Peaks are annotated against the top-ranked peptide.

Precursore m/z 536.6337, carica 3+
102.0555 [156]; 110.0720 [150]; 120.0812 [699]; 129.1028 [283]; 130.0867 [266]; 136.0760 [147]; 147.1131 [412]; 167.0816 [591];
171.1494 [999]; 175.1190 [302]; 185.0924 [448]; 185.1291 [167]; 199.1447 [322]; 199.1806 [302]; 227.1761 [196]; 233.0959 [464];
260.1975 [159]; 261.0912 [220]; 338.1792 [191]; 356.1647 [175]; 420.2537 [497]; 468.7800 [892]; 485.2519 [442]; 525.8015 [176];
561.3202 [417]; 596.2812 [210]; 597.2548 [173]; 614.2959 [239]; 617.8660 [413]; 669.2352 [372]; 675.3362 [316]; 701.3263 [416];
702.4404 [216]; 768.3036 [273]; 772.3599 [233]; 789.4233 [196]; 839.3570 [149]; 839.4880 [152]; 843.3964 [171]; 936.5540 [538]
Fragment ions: 147.1131 -> y1+, 260.1975 -> y2+, 702.4404 -> y6+, 420.2537 -> y7++, 936.5540 -> y8+, 468.7800 -> y8++, 525.8015 -> y9++, 561.3202 -> y10++, 617.8660 -> y11++, 261.0912 -> b2+, 129.1028 -> y1-H2O+, 130.0867 -> y1-NH3+, 356.1647 -> b3-H2O+, 102.0555 -> a1+, 233.0959 -> a2+, 185.1291 -> LA internal, 199.1806 -> LL-CO internal, 227.1761 -> LL internal, 110.0720 -> Imm-H
Proposed peptide: EMLLANPHELSLLK - 99%
Modifications: none | Formula: C72H122N18O21S | Calculated monoisotopic mass: 1606.8753 Da | Intensity explained: 46% | Backbone bonds with an ion: 9 of 13 | Protein match: DNA damage inducible 1 homolog 2 (DDI2, A0A1D5NXK6) | Location: 138-151 | Protein's organism: Gallus gallus | Neutral mass: 1606.879 Da | Order not shown by the fragments: E1-M2, E9-L12

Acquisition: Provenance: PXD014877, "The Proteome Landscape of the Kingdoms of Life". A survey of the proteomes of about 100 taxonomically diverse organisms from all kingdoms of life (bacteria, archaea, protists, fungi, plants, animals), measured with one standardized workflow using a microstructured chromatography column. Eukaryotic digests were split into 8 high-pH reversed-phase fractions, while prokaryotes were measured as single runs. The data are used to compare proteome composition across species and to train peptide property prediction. Conditions of this sample: organism: Gallus gallus; fraction: high-pH fraction 7. Protein digestion was performed with trypsin. Mass spectrometer: Q Exactive. Fragmentation method: HCD.